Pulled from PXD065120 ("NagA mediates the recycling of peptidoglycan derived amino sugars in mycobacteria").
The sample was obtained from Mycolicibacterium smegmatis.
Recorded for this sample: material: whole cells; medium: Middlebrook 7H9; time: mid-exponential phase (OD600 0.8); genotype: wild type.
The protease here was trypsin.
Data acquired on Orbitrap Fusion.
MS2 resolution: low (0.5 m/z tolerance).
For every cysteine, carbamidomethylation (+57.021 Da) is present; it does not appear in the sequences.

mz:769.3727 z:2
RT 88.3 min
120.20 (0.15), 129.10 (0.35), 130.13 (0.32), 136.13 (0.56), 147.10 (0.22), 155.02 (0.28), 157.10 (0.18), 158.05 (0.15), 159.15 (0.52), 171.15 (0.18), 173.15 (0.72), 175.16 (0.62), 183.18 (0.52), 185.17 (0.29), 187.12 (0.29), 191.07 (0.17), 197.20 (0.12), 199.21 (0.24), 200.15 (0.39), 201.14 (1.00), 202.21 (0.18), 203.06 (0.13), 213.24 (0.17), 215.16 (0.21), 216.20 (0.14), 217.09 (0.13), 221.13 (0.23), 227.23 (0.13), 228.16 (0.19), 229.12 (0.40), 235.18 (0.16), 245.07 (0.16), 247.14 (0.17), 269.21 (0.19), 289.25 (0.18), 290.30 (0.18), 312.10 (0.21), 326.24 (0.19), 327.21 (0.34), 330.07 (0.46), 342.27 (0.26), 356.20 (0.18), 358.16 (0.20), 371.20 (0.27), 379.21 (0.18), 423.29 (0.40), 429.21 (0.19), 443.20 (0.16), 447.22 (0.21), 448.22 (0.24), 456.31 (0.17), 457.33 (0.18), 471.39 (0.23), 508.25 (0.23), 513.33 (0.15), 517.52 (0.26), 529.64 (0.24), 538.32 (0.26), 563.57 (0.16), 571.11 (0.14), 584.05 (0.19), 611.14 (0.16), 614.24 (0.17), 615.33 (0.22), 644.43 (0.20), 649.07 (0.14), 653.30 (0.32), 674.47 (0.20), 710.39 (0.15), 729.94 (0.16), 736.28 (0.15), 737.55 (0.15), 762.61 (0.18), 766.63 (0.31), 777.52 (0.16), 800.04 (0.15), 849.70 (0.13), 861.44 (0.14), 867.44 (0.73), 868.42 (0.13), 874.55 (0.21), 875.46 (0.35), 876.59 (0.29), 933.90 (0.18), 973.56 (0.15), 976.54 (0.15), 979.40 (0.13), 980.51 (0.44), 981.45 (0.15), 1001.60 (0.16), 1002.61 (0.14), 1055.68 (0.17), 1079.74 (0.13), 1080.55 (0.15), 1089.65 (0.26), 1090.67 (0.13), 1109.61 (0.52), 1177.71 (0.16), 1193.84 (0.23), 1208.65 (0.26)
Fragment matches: y1 +R = 175.16, y3 +FT = 423.29, y4 +D = 538.32, y5 +D = 653.30, y7 +TL = 867.44, y8 +L = 980.51, y9 +E = 1109.61, y10 +V = 1208.65, b2 +EA = 201.14, b3 +E = 330.07, b4 +V = 429.21, b2-H2O = 183.18, b3-H2O = 312.10, a2 = 173.15, F immonium = 120.20, y7 M+1 = 868.42, y8 M+1 = 981.45
Possible sequences:
  EAEVELTLDDFTR, 99%
Modifications: none
Elemental formula: C66H104N16O26
Share of listed intensity explained: 29%
Taxon: Mycolicibacterium smegmatis
Order taken from the database: E1-A2, T7-L8, F11-T12